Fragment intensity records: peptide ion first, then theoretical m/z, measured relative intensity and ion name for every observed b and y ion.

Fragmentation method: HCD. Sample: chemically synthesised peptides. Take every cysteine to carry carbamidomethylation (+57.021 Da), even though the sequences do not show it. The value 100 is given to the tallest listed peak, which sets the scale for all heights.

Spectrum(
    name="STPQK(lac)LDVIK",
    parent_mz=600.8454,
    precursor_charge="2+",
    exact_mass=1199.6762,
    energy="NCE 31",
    msms=[
    (147.113, 36.62, "y1"),
    (189.087, 13.37, "b2"),
    (260.197, 5.84, "y2"),
    (286.140, 0.93, "b3"),
    (359.265, 5.62, "y3"),
    (394.250, 0.65, "y6 2+"),
    (414.198, 1.35, "b4"),
    (421.716, 0.49, "b7 2+"),
    (458.279, 2.66, "y7 2+"),
    (474.292, 2.60, "y4"),
    (506.806, 100.00, "y8 2+"),
    (557.329, 3.37, "y9 2+"),
    (587.376, 7.65, "y5"),
    (614.314, 1.81, "b5"),
    (787.492, 13.44, "y6"),
    (842.425, 1.04, "b7"),
    (915.551, 5.52, "y7"),
    (941.494, 0.74, "b8"),
    (1012.604, 22.38, "y8"),
    (1054.578, 0.47, "b9")
]
)

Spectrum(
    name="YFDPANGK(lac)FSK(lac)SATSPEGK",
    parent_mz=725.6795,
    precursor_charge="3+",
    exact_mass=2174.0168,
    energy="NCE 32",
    msms=[
    (147.113, 35.99, "y1"),
    (204.134, 38.92, "y2"),
    (311.139, 23.28, "b2"),
    (333.177, 4.65, "y3"),
    (426.166, 21.42, "b3"),
    (430.230, 100.00, "y4"),
    (488.751, 3.05, "y9 2+"),
    (517.262, 82.57, "y5"),
    (523.219, 5.36, "b4"),
    (532.267, 22.92, "y10 2+"),
    (618.309, 41.77, "y6"),
    (689.346, 42.58, "y7"),
    (700.330, 3.89, "b11 2+"),
    (765.320, 1.13, "b7"),
    (776.378, 93.07, "y8"),
    (875.436, 21.36, "y16 2+"),
    (932.950, 4.73, "y17 2+"),
    (965.436, 19.12, "b8"),
    (976.495, 15.99, "y9"),
    (1063.527, 28.93, "y10"),
    (1112.505, 14.92, "b9"),
    (1210.595, 26.07, "y11"),
    (1467.733, 4.02, "y13")
]
)

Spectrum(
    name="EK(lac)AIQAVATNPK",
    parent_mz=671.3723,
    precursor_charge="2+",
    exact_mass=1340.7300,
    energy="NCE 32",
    msms=[
    (147.113, 100.00, "y1"),
    (244.166, 78.17, "y2"),
    (330.166, 48.07, "b2"),
    (358.208, 53.86, "y3"),
    (401.203, 82.28, "b3"),
    (459.256, 17.11, "y4"),
    (514.287, 14.71, "b4"),
    (530.293, 54.44, "y5"),
    (606.851, 1.24, "y11 2+"),
    (629.362, 47.51, "y6"),
    (642.346, 2.08, "b5"),
    (700.399, 56.45, "y7"),
    (713.383, 3.46, "b6"),
    (812.451, 6.73, "b7"),
    (828.457, 76.86, "y8"),
    (941.541, 40.48, "y9"),
    (1012.579, 69.43, "y10")
]
)

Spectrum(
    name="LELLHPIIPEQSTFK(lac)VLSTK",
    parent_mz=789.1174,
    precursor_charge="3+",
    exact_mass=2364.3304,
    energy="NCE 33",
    msms=[
    (147.113, 16.70, "y1"),
    (243.134, 23.79, "b2"),
    (248.160, 17.44, "y2"),
    (335.193, 50.88, "y3"),
    (356.218, 12.78, "b3"),
    (374.234, 1.74, "y6 2+"),
    (408.753, 4.88, "b7 2+"),
    (447.768, 6.92, "y7 2+"),
    (448.277, 35.89, "y4"),
    (465.295, 2.04, "b8 2+"),
    (469.302, 4.93, "b4"),
    (513.821, 3.13, "b9 2+"),
    (547.345, 30.69, "y5"),
    (606.361, 60.69, "b5"),
    (703.414, 9.92, "b6"),
    (718.885, 11.22, "y12 2+"),
    (747.461, 34.20, "y6"),
    (816.498, 47.41, "b7"),
    (894.529, 36.62, "y7"),
    (910.004, 2.07, "b15 2+"),
    (929.582, 100.00, "b8"),
    (995.577, 27.91, "y8"),
    (1082.609, 37.33, "y9"),
    (1155.677, 21.04, "b10"),
    (1210.668, 14.47, "y10"),
    (1283.736, 6.40, "b11"),
    (1339.710, 6.24, "y11"),
    (1436.763, 6.12, "y12"),
    (1618.884, 4.73, "b14")
]
)

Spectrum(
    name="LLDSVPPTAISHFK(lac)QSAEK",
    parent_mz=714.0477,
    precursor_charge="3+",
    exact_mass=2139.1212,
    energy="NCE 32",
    msms=[
    (147.113, 8.31, "y1"),
    (227.175, 18.35, "b2"),
    (276.155, 3.83, "y2"),
    (342.202, 7.85, "b3"),
    (347.193, 0.77, "y3"),
    (429.234, 2.95, "b4"),
    (434.225, 6.12, "y4"),
    (528.303, 2.40, "b5"),
    (562.283, 2.60, "y5"),
    (659.344, 2.57, "y11 2+"),
    (709.867, 1.31, "y12 2+"),
    (758.394, 11.60, "y13 2+"),
    (762.399, 4.35, "y6"),
    (806.920, 100.00, "y14 2+"),
    (856.454, 2.92, "y15 2+"),
    (897.475, 1.75, "b16 2+"),
    (909.468, 3.71, "y7"),
    (957.484, 1.59, "y17 2+"),
    (997.515, 3.84, "b18 2+"),
    (1014.026, 0.40, "y18 2+"),
    (1046.526, 0.33, "y8"),
    (1133.559, 6.12, "y9"),
    (1246.643, 0.41, "y10"),
    (1317.680, 0.47, "y11"),
    (1418.727, 1.58, "y12"),
    (1515.780, 2.16, "y13"),
    (1612.833, 1.31, "y14")
]
)

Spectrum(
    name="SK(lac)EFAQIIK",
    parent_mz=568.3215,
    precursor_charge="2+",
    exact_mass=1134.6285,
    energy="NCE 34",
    msms=[
    (147.113, 46.41, "y1"),
    (260.197, 20.54, "y2"),
    (288.155, 51.95, "b2"),
    (373.281, 17.36, "y3"),
    (417.198, 26.98, "b3"),
    (501.340, 8.48, "y4"),
    (524.805, 5.39, "y8 2+"),
    (572.377, 25.34, "y5"),
    (635.304, 5.29, "b5"),
    (719.445, 47.46, "y6"),
    (763.362, 4.99, "b6"),
    (848.488, 100.00, "y7"),
    (876.446, 2.72, "b7"),
    (1048.604, 2.52, "y8")
]
)

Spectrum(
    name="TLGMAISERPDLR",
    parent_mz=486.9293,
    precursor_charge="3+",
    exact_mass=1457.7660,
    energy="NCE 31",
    msms=[
    (175.119, 25.88, "y1"),
    (202.119, 1.21, "y3 2+"),
    (215.139, 17.79, "b2"),
    (272.160, 9.66, "b3"),
    (288.203, 84.08, "y2"),
    (328.696, 3.05, "y5 2+"),
    (403.201, 0.53, "b4"),
    (403.230, 0.46, "y3"),
    (436.733, 3.53, "y7 2+"),
    (474.238, 0.51, "b5"),
    (480.253, 14.04, "b9 2+"),
    (493.275, 5.92, "y8 2+"),
    (500.283, 1.43, "y4"),
    (528.793, 8.22, "y9 2+"),
    (594.314, 6.80, "y10 2+"),
    (622.824, 100.00, "y11 2+"),
    (656.384, 1.45, "y5"),
    (679.366, 7.04, "y12 2+"),
    (785.426, 0.49, "y6"),
    (872.458, 0.66, "y7"),
    (985.543, 0.30, "y8")
]
)

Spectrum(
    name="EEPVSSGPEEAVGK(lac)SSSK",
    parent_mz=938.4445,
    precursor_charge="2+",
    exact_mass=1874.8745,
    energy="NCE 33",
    msms=[
    (147.113, 11.65, "y1"),
    (234.145, 10.41, "y2"),
    (259.092, 30.03, "b2"),
    (321.177, 9.82, "y3"),
    (356.145, 15.22, "b3"),
    (408.209, 25.73, "y4"),
    (455.214, 5.89, "b4"),
    (595.799, 6.11, "y11 2+"),
    (608.325, 7.57, "y5"),
    (624.309, 5.02, "y12 2+"),
    (665.346, 69.68, "y6"),
    (711.341, 13.01, "y14 2+"),
    (764.415, 26.20, "y7"),
    (809.402, 51.81, "y16 2+"),
    (835.452, 35.18, "y8"),
    (964.495, 23.52, "y9"),
    (1190.590, 49.49, "y11"),
    (1247.611, 58.69, "y12"),
    (1334.643, 49.15, "y13"),
    (1421.675, 100.00, "y14"),
    (1520.744, 13.29, "y15"),
    (1617.797, 5.39, "y16")
]
)

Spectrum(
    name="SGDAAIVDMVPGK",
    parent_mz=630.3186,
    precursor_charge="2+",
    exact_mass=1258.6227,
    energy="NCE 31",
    msms=[
    (145.061, 10.49, "b2"),
    (147.113, 9.36, "y1"),
    (204.134, 10.32, "y2"),
    (260.088, 34.84, "b3"),
    (301.187, 100.00, "y3"),
    (331.125, 12.93, "b4"),
    (400.255, 8.40, "y4"),
    (402.162, 23.25, "b5"),
    (429.741, 0.94, "y8 2+"),
    (465.260, 0.53, "y9 2+"),
    (515.246, 7.87, "b6"),
    (531.296, 5.55, "y5"),
    (558.292, 2.91, "y11 2+"),
    (614.314, 1.94, "b7"),
    (646.323, 8.43, "y6"),
    (729.341, 2.63, "b8"),
    (745.391, 19.04, "y7"),
    (858.475, 11.79, "y8"),
    (860.382, 1.81, "b9"),
    (929.512, 8.82, "y9"),
    (959.450, 0.91, "b10"),
    (1000.550, 2.25, "y10"),
    (1115.577, 0.25, "y11"),
    (1172.598, 0.19, "y12")
]
)

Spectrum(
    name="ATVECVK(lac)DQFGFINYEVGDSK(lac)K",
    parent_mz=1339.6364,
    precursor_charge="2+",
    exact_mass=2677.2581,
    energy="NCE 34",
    msms=[
    (147.113, 9.34, "y1"),
    (272.160, 12.61, "b3"),
    (347.229, 18.26, "y2"),
    (401.203, 14.03, "b4"),
    (434.261, 33.79, "y3"),
    (606.309, 100.00, "y5"),
    (705.378, 52.29, "y6"),
    (834.420, 24.91, "y7"),
    (997.484, 30.05, "y8"),
    (1111.527, 40.62, "y9"),
    (1224.611, 18.62, "y10"),
    (1371.679, 12.39, "y11"),
    (1428.701, 33.03, "y12")
]
)

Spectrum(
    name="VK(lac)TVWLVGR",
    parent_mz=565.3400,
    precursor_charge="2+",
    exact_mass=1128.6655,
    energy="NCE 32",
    msms=[
    (175.119, 21.44, "y1"),
    (232.140, 15.41, "y2"),
    (300.192, 44.78, "b2"),
    (315.690, 0.70, "y5 2+"),
    (331.209, 9.55, "y3"),
    (365.224, 1.18, "y6 2+"),
    (400.239, 0.93, "b6 2+"),
    (401.239, 17.32, "b3"),
    (444.293, 12.32, "y4"),
    (478.284, 0.10, "b8 2+"),
    (515.806, 2.88, "y8 2+"),
    (630.372, 37.28, "y5"),
    (729.441, 25.54, "y6"),
    (799.471, 2.33, "b6"),
    (830.488, 100.00, "y7"),
    (1030.604, 10.68, "y8")
]
)

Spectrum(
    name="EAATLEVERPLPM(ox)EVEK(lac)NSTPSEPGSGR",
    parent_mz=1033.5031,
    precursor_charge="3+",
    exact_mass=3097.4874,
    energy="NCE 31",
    msms=[
    (175.119, 2.32, "y1"),
    (201.087, 9.13, "b2"),
    (232.140, 8.01, "y2"),
    (237.127, 0.63, "y5 2+"),
    (272.124, 7.15, "b3"),
    (319.172, 2.43, "y3"),
    (373.172, 8.79, "b4"),
    (376.194, 2.57, "y4"),
    (393.691, 13.54, "y8 2+"),
    (444.215, 4.34, "y9 2+"),
    (473.247, 85.84, "y5"),
    (486.256, 7.79, "b5"),
    (544.752, 0.14, "y11 2+"),
    (548.785, 0.07, "b10 2+"),
    (602.289, 9.44, "y6"),
    (605.327, 0.63, "b11 2+"),
    (615.298, 6.02, "b6"),
    (644.810, 1.75, "y12 2+"),
    (653.854, 0.32, "b12 2+"),
    (689.321, 6.49, "y7"),
    (709.331, 0.26, "y13 2+"),
    (714.367, 3.44, "b7"),
    (727.371, 0.62, "b13 2+"),
    (758.866, 0.21, "y14 2+"),
    (786.374, 100.00, "y8"),
    (791.893, 2.89, "b14 2+"),
    (841.427, 1.25, "b15 2+"),
    (843.409, 4.48, "b8"),
    (887.422, 18.19, "y9"),
    (905.948, 2.31, "b16 2+"),
    (945.431, 11.09, "y17 2+"),
    (974.454, 22.80, "y10"),
    (999.511, 23.35, "b9"),
    (1006.006, 2.06, "b17 2+"),
    (1050.499, 2.61, "y19 2+"),
    (1063.028, 0.73, "b18 2+"),
    (1088.497, 24.01, "y11"),
    (1096.563, 1.44, "b10"),
    (1106.544, 2.69, "b19 2+"),
    (1128.550, 2.99, "y20 2+"),
    (1157.068, 1.71, "b20 2+"),
    (1193.071, 5.29, "y21 2+"),
    (1205.594, 0.06, "b21 2+"),
    (1209.647, 30.00, "b11"),
    (1242.605, 8.42, "y22 2+"),
    (1288.613, 5.91, "y12"),
    (1306.700, 0.12, "b12"),
    (1307.127, 9.14, "y23 2+"),
    (1313.631, 1.11, "b23 2+"),
    (1362.158, 0.25, "b24 2+"),
    (1363.669, 4.32, "y24 2+"),
    (1414.193, 3.19, "y25 2+"),
    (1417.655, 5.22, "y13"),
    (1449.711, 1.16, "y26 2+"),
    (1453.736, 3.62, "b13"),
    (1516.724, 1.75, "y14"),
    (1582.778, 1.84, "b14"),
    (1645.766, 0.19, "y15"),
    (1681.847, 3.42, "b15"),
    (1792.802, 0.10, "y16"),
    (1810.889, 4.12, "b16"),
    (1889.854, 0.36, "y17")
]
)

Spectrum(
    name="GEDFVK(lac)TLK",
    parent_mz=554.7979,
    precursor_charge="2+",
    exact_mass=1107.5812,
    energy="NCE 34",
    msms=[
    (147.113, 26.51, "y1"),
    (187.071, 69.24, "b2"),
    (260.197, 15.66, "y2"),
    (302.098, 46.97, "b3"),
    (330.718, 2.83, "y5 2+"),
    (361.245, 43.41, "y3"),
    (404.252, 2.76, "y6 2+"),
    (449.167, 4.03, "b4"),
    (548.235, 1.92, "b5"),
    (561.361, 91.99, "y4"),
    (660.429, 74.80, "y5"),
    (807.497, 45.17, "y6"),
    (922.524, 100.00, "y7")
]
)

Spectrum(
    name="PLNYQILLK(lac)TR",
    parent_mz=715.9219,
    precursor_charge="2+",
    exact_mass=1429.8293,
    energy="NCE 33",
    msms=[
    (175.119, 26.42, "y1"),
    (211.144, 45.21, "b2"),
    (276.167, 9.75, "y2"),
    (325.187, 65.04, "b3"),
    (476.283, 21.03, "y3"),
    (488.250, 13.55, "b4"),
    (589.367, 29.49, "y4"),
    (616.309, 12.11, "b5"),
    (702.451, 66.85, "y5"),
    (729.393, 7.87, "b6"),
    (815.535, 73.29, "y6"),
    (943.594, 75.63, "y7"),
    (955.561, 2.45, "b8"),
    (1106.657, 54.93, "y8"),
    (1220.700, 100.00, "y9"),
    (1333.784, 24.19, "y10")
]
)